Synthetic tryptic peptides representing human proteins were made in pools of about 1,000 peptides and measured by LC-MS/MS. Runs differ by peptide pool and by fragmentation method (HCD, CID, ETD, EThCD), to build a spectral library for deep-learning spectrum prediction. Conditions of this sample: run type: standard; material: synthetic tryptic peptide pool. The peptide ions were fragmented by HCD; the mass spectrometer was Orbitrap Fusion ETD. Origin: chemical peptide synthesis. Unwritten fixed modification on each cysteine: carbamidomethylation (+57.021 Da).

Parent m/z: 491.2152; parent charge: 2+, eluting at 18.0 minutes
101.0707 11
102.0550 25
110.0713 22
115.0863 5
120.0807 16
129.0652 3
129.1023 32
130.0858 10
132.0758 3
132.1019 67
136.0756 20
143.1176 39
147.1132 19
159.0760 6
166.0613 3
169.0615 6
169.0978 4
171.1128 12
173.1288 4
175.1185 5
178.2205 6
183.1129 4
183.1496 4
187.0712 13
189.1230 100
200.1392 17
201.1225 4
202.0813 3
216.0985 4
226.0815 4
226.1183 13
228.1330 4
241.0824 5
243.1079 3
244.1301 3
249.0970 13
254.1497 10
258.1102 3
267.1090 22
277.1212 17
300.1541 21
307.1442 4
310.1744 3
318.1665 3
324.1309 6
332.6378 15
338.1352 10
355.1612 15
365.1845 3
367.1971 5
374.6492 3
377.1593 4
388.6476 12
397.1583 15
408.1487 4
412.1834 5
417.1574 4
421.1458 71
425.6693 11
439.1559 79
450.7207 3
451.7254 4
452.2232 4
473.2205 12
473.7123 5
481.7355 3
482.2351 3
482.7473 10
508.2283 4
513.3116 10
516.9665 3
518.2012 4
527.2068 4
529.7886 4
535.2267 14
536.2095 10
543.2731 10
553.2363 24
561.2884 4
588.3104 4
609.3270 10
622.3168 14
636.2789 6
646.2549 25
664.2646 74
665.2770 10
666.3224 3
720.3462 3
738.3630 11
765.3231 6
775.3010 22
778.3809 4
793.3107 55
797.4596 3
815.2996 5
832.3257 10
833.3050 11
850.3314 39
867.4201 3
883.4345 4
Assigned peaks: 101.07 [Q immonium]; 102.06 [a1]; 110.07 [H immonium]; 132.10 [y1]; 159.08 [int EG-28]; 169.06 [int EG-18]; 171.11 [y2-18]; 187.07 [int EG]; 189.12 [y2]; 226.12 [int PQ]; 249.10 [b2-18]; 258.11 [int QE]; 267.11 [b2]; 300.15 [y3-18]; 318.17 [y3]; 324.13 [b3]; 332.64 [b6^2]; 355.16 [int PQE]; 388.65 [b7-17^2]; 397.16 [b7^2]; 412.18 [int PQEG]; 417.16 [b8-17^2]; 421.15 [b4-18]; 425.67 [b8^2]; 439.16 [b4]; 518.20 [b5-18]; 536.21 [b5]; 543.27 [y5]; 636.28 [a6]; 646.25 [b6-18]; 664.26 [b6]; 665.28 [b6+i]; 765.32 [a7]; 775.30 [b7-18]; 793.31 [b7]; 832.33 [b8-18]; 833.31 [b8-17]; 850.33 [b8]
Peptide call: EHGDPQEGL
Confidence: very strong
Modified residues: none | Calculated mass: 980.4199 Da | Error: -4.2 ppm | Share of listed intensity explained: 65% | Bond coverage: 7 of 8 | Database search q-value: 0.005 | Termini: one end was not made by the enzyme